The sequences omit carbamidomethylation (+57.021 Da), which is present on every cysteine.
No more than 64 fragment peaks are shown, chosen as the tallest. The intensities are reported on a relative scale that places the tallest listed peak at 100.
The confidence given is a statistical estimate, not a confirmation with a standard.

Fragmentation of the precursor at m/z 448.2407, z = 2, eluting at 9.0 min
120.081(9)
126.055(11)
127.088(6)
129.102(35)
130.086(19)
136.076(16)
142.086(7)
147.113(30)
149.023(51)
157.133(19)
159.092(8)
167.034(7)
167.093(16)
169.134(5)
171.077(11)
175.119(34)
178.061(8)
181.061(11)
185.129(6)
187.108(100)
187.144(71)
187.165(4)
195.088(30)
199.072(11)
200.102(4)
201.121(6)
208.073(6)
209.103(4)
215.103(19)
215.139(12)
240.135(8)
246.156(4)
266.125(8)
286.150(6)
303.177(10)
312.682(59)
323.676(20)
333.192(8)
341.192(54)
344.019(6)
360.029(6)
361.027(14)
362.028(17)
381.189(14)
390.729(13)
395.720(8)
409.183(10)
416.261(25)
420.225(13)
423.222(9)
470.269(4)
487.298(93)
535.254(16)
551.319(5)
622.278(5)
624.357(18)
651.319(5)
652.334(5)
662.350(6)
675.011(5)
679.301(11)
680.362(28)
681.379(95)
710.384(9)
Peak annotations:
mz,ion
175.119,y1 +R
303.177,y2 +Q
416.261,y3 +L
487.298,y4 +A
624.357,y5 +H
312.682,y5(2+)
681.379,y6 +G
341.192,y6(2+)
390.729,y7(2+) +V
215.103,b2 +DV
409.183,b4 +GH
286.150,y2-17
470.269,y4-17
187.108,a2
381.189,a4
157.133,internal-AL-28
167.093,internal-GH-28
185.129,internal-AL
195.088,internal-GH
209.103,internal-HA
266.125,internal-GHA
Best hit: DVGHALQR
How sure: 99%
Calculated mass: 894.4672 Da | Error: -0.4 ppm | Share of listed intensity explained: 53% | Backbone bonds with an ion: 7 of 7 | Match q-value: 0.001

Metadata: The proteins were cleaved with trypsin. Mass spectrometer used: Q Exactive HF.